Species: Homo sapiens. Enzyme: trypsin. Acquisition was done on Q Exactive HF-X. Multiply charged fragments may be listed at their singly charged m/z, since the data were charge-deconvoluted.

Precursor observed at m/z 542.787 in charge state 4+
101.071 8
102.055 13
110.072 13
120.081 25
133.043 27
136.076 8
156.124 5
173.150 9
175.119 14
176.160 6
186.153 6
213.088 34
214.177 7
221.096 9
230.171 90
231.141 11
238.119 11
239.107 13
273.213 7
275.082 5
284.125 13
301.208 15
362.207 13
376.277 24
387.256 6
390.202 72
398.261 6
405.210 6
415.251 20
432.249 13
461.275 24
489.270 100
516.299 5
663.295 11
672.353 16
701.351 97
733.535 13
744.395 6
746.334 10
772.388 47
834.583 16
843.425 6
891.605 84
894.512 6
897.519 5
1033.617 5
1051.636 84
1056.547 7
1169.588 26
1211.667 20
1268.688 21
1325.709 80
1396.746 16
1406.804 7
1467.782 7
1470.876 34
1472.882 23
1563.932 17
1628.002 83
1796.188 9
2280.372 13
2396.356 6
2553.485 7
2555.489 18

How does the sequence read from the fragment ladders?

A precursor at m/z 542.787 with charge 4+ means a neutral mass of 2167.119 Da.

From the C-terminus, the y series, with water plus one proton (19.018) as its origin:
y1 376.277: +357.259 = K(+229.16)
y2 733.535: +357.258 = K(+229.16)
y3 834.583: +101.048 = T
y4 891.605: +57.022 = G
y5 1051.636: +160.031 = C(+57.02)
y6 1211.667: +160.031 = C(+57.02)
y7 1268.688: +57.021 = G
y8 1325.709: +57.021 = G
y9 1396.746: +71.037 = A
y10 1467.782: +71.036 = A
Whole peptide (MH+) minus the last y ion: 700.34 = a gap that this step does not resolve

b series, N-terminal residue first, counted from a proton (1.007):
b1 390.202: +389.195 = C(+57.02) with the terminal +229.16
b2 489.270: +99.068 = V
b4 701.351: +212.081 = a gap consistent with D + P
b5 772.388: +71.037 = A
b6 843.425: +71.037 = A

Together the steps give (tmt)-C(cam)V[gap 212.081]AAGGC(cam)C(cam)GTK(tmt)K(tmt), with each open stretch written as its mass.

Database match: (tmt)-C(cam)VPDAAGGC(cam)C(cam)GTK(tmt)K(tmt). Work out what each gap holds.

- PD: calculated 212.080, observed 212.081
The whole peptide comes to 2167.116 Da, against 2167.119 measured.

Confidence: near certain
Peak annotations:
133.043 imm. C(cam)
213.088 internal-PD
230.171 cleaved tag
275.082 internal-GGC(cam)
284.125 internal-PDA
362.207 a1
376.277 y1
390.202 b1
461.275 a2
489.270 b2
701.351 b4
733.535 y2
744.395 a5
772.388 b5
834.583 y3
843.425 b6
891.605 y4
1033.617 y5-H2O
1051.636 y5
1211.667 y6
1268.688 y7
1325.709 y8
1396.746 y9
1467.782 y10